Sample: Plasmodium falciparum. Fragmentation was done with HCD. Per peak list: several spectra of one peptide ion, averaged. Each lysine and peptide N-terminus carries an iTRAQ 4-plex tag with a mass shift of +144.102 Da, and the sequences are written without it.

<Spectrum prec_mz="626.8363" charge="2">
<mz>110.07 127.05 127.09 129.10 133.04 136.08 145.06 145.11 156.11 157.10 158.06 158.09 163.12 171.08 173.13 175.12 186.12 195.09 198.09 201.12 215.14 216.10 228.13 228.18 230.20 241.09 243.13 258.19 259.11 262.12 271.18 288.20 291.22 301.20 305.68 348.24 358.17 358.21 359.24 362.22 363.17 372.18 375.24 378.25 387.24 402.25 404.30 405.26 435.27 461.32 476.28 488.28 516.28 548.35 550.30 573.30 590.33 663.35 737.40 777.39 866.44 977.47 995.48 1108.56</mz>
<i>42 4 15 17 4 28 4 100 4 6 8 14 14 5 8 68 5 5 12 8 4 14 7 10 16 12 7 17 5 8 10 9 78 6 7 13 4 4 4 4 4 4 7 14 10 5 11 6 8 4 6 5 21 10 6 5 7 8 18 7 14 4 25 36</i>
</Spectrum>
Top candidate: LEEFNTSIR (99%)
PTMs: only the fixed ones; Calculated monoisotopic mass: 1251.6581 Da
Peaks accounted for: 145.11: intact tag; 175.12: y_1; 995.48: y_8; 516.28: b_3; 737.40: y_6; 258.19: b_1; 230.20: a_1; 866.44: y_7; 158.09: y_1-NH3; 271.18: y_2-NH3; 387.24: b_2; 288.20: y_2; 663.35: b_4; 590.33: y_5; 375.24: y_3; 777.39: b_5; 476.28: y_4; 488.28: a_3; 573.30: y_5-NH3; 977.47: y_8-H2O; 359.24: a_2; 363.17: int. FNT; 358.21: y_3-NH3